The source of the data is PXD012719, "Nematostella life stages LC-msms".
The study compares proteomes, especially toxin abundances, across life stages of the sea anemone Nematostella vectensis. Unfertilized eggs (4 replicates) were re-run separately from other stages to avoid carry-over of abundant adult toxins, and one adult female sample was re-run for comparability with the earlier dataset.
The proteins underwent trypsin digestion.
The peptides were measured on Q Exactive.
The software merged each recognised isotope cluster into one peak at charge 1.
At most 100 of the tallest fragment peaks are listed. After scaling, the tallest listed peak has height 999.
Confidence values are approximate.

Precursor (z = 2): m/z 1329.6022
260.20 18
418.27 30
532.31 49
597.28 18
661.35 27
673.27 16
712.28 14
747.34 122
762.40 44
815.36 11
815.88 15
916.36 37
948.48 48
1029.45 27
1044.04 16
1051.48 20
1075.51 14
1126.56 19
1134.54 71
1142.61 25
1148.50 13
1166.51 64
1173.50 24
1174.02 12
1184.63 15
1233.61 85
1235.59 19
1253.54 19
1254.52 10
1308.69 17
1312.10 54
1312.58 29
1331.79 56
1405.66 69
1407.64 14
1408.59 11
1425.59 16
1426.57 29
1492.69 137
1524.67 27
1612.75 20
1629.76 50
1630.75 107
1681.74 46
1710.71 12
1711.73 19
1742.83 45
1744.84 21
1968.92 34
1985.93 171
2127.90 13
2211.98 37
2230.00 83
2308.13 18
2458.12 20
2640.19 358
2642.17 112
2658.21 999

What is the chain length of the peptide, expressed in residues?
A total of 24 residues.

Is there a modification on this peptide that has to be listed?
Modifications to report: none.

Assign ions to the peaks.
260.20 [y2], 418.27 [y4], 532.31 [y5], 661.35 [y6], 762.40 [y7], 948.48 [y8], 1134.54 [y10], 1233.61 [y11], 1405.66 [y13], 1492.69 [y14], 1629.76 [y15], 1742.83 [y16], 1985.93 [y18], 2230.00 [y20], 2458.12 [y22], 673.27 [b6], 916.36 [b8], 1029.45 [b9], 1166.51 [b10], 1253.54 [b11], 1425.59 [b13], 1524.67 [b14], 1710.71 [b16], 1968.92 [y18-NH3], 2211.98 [y20-H2O], 712.28 [b7-H2O], 1148.50 [b10-H2O]

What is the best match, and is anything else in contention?
EAIDEDGWLHSGDVGEWTENGTLK
Estimated confidence: 99%

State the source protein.
Long-chain-fatty-acid--CoA ligase (NEMVEDRAFT_v1g239941, A7RQC0), residues 485 to 508.

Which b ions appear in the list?
b6, b8, b9, b10, b11, b13, b14 and b16.

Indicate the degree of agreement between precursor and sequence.
Theoretical m/z 1329.6014; mass error +0.6 ppm.

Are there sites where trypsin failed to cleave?
No.